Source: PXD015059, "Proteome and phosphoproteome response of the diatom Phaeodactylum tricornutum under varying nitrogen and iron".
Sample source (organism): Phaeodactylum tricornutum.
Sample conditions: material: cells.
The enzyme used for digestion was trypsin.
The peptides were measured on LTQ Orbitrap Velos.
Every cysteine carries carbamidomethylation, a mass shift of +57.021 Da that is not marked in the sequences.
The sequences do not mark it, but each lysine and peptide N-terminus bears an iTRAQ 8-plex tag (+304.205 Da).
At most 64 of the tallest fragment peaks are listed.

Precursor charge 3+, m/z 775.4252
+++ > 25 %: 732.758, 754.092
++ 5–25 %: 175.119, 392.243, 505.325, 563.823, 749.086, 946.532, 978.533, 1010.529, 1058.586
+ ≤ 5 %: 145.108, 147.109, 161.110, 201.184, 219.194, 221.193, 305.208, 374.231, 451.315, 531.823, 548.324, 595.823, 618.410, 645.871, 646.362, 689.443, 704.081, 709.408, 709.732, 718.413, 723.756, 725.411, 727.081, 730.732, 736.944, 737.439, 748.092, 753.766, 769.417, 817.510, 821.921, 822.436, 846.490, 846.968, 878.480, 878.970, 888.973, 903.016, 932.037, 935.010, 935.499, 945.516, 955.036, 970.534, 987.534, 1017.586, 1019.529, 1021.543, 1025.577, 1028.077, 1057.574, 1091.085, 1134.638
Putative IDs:
1. SILAQTTDRPLM[Oxidation]ELM[Oxidation]IR	99%
Mods: oxidation on M12 and oxidation on M15; Chemical formula: C92[13C]7H174N27[15N]O31S2; Matched intensity: 45%; Source protein: PDZ domain-containing protein (PTTT1_LOCUS18195, A0A8J9X2N7); Organism: Phaeodactylum tricornutum; Observed mass: 2323.254 Da; Residues whose order the peaks leave open: T6-D8, P10-E13, M15-I16
Assigned peaks: [(175.119, "y1"), (548.324, "y4"), (595.823, "y9(2+)"), (392.243, "b1"), (505.325, "b2"), (618.410, "b3"), (689.443, "b4"), (817.510, "b5"), (1134.638, "b8"), (645.871, "b9(2+)"), (888.973, "b13(2+)"), (945.516, "b14(2+)"), (970.534, "y8-CH4SO"), (563.823, "y9-CH4SO(2+)"), (1010.529, "b15-NH3(2+)"), (754.092, "prec-CH4SO(3+)"), (769.417, "prec-H2O(3+)")]